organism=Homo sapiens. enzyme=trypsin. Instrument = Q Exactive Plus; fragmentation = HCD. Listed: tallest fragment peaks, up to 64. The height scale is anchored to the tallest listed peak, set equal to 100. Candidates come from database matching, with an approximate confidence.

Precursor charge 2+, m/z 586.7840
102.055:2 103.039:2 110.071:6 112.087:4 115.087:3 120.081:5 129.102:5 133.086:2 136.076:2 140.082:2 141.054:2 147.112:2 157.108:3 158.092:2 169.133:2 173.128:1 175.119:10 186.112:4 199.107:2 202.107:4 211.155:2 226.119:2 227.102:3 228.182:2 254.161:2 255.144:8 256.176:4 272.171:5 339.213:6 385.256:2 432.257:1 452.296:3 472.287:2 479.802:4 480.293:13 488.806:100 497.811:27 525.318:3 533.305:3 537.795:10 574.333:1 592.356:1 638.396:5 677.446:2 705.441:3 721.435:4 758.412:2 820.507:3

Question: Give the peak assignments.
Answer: 175.119 is y1, 272.171 is y2, 385.256 is y3, 256.176 is b2, 157.108 is y1-H2O, 158.092 is y1-NH3, 254.161 is y2-H2O, 255.144 is y2-NH3, 525.318 is y5-H3PO4, 638.396 is y6-H3PO4, 339.213 is b3-H3PO4, 452.296 is b4-H3PO4, 228.182 is a2, 537.795 is precursor-H3PO4²⁺, 112.087 is imm. R-NH3

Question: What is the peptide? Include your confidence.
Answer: RVT(+79.97)IAS(+79.97)LPR
Match confidence: firm, 99%

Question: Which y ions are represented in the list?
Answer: y1, y2 and y3.

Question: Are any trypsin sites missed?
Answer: Cleavage did not occur after R1; the total is 1.

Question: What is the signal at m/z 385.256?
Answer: m/z 385.256 is assigned as y3, that is, the last 3 residues (LPR), charge 1+.